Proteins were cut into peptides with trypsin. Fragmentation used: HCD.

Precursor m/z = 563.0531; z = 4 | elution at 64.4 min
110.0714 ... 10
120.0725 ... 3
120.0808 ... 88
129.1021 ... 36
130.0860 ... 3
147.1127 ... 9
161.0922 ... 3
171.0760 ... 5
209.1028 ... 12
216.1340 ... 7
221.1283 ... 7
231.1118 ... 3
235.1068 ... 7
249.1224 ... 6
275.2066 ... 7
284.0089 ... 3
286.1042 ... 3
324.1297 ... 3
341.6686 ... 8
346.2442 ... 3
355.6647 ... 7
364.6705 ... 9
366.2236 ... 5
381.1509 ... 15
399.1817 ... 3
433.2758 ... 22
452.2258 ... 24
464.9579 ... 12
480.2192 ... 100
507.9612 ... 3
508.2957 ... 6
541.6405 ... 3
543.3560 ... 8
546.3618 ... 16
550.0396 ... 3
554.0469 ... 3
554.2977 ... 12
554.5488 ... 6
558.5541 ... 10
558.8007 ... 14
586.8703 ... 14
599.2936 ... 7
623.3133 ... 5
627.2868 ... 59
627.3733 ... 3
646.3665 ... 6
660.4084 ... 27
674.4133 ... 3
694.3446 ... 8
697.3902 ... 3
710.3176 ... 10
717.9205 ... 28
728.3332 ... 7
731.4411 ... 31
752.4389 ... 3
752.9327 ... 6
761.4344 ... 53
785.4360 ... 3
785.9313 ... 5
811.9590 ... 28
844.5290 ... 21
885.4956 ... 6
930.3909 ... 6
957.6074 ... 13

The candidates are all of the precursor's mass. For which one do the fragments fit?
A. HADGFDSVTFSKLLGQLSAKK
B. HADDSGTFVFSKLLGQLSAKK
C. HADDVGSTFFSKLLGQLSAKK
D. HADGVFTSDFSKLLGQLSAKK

Answer: D

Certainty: very high
Annotation:
- 110.0714: immonium H
- 120.0808: immonium F
- 129.1021: y1-H2O
- 130.0860: y1-NH3
- 147.1127: y1
- 209.1028: b2
- 216.1340: internal SK
- 221.1283: internal FT-CO
- 231.1118: internal FT-H2O
- 235.1068: internal FS
- 249.1224: internal FT
- 275.2066: y2
- 324.1297: b3
- 346.2442: y3
- 355.6647: b7-H2O++
- 364.6705: b7++
- 366.2236: y7++
- 381.1509: b4
- 399.1817: b8-H2O++
- 433.2758: y4
- 452.2258: a5
- 480.2192: b5
- 507.9612: y14+++
- 541.6405: y15+++
- 543.3560: y10++
- 546.3618: y5
- 558.5541: parent-H2O++++
- 558.8007: parent-NH3++++
- 586.8703: y11++
- 599.2936: a6
- 627.2868: b6
- 660.4084: y12++
- 674.4133: y6
- 710.3176: b7-H2O
- 717.9205: y13++
- 728.3332: b7
- 731.4411: y7
- 761.4344: y14++
- 811.9590: y15++
- 844.5290: y8
- 885.4956: y16++
- 930.3909: b9
- 957.6074: y9